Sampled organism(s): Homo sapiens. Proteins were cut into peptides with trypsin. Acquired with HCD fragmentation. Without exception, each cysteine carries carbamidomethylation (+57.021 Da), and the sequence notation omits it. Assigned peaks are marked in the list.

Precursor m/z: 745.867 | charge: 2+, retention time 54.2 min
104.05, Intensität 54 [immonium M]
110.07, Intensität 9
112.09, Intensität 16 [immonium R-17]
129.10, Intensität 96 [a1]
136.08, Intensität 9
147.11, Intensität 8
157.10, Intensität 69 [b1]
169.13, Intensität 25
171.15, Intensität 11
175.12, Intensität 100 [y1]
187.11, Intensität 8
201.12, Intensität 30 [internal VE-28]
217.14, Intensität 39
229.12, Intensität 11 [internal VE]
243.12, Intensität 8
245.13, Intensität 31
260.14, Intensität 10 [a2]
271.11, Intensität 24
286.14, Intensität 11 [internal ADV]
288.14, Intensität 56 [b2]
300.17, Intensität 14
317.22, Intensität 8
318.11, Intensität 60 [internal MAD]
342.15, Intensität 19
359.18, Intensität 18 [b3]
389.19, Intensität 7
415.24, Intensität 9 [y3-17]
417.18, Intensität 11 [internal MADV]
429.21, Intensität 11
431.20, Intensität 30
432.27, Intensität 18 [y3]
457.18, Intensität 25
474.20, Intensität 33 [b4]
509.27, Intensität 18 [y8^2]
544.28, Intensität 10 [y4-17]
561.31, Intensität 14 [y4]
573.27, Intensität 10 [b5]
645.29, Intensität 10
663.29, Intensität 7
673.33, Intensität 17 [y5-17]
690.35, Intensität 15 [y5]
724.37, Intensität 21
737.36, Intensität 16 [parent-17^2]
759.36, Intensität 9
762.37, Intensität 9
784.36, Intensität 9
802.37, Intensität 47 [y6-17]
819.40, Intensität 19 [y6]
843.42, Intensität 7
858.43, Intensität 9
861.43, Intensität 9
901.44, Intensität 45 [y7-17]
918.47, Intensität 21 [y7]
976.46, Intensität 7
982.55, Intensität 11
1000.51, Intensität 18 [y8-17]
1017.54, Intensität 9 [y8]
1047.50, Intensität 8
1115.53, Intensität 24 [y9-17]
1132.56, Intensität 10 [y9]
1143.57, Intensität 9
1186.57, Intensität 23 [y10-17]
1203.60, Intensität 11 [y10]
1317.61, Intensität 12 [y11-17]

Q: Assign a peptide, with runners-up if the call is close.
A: (carb)-LMADVVEEETRR
Assignment confidence: 99%
Could also be: none close

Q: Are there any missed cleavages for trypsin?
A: It contains 1, located after R11.

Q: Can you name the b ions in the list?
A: b1, b2, b3, b4 and b5.

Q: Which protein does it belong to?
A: mRNA-decapping enzyme 1A (DCP1A, Q9NPI6), residues 121 to 132.

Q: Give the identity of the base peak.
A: m/z: 175.12 | Ion: y1 | Description: the last residue (R), charge 1+